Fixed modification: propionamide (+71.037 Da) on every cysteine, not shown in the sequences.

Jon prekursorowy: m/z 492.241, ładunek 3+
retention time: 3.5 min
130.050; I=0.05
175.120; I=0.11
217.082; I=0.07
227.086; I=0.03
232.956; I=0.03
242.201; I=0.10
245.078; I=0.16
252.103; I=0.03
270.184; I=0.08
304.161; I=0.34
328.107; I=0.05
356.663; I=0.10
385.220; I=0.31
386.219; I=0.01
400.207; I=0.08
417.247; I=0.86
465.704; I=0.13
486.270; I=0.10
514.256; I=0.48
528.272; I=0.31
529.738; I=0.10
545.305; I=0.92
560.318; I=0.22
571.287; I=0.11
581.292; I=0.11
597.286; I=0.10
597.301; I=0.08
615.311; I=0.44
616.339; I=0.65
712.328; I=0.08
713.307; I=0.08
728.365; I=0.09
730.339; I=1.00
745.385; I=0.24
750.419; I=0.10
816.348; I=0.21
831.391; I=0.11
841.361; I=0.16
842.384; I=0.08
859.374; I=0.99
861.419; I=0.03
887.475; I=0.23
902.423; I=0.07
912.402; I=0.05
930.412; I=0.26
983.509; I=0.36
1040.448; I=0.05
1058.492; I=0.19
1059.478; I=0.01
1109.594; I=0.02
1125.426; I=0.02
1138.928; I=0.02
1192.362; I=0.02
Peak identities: 175.12 y1 | 217.08 TD internal | 242.20 a2 | 245.08 DE internal | 304.16 y2 | 356.66 b6-18^2 | 385.22 b3 | 417.25 y3 | 465.70 b8^2 | 486.27 a4 | 514.26 b4 | 528.27 y4-17 | 529.74 b9^2 | 545.31 y4 | 597.30 b5-18 | 615.31 b5 | 616.34 y5 | 712.33 b6-18 | 713.31 b6-17 | 728.37 y6-17 | 730.34 b6 | 745.39 y6 | 831.39 a7 | 841.36 b7-18 | 842.38 y7-18 | 859.37 b7 | 902.42 a8 | 912.40 b8-18 | 930.41 b8 | 1040.45 b9-18 | 1058.49 b9
What it could be: {"RLDETDEAQLER": 0.99}
Modifications: none; Calculated monoisotopic mass: 1473.7059 Da; Bond coverage: 9 of 11; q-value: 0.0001; Protein: Titin (A0A8P4FY84); Species: Dicentrarchus labrax; Precursor neutral mass: 1473.701 Da

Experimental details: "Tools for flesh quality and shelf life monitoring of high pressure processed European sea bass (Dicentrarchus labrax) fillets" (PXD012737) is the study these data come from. The biological material was derived from Dicentrarchus labrax. Proteolysis was carried out with trypsin. Measurements were performed with TripleTOF 5600 as the instrument.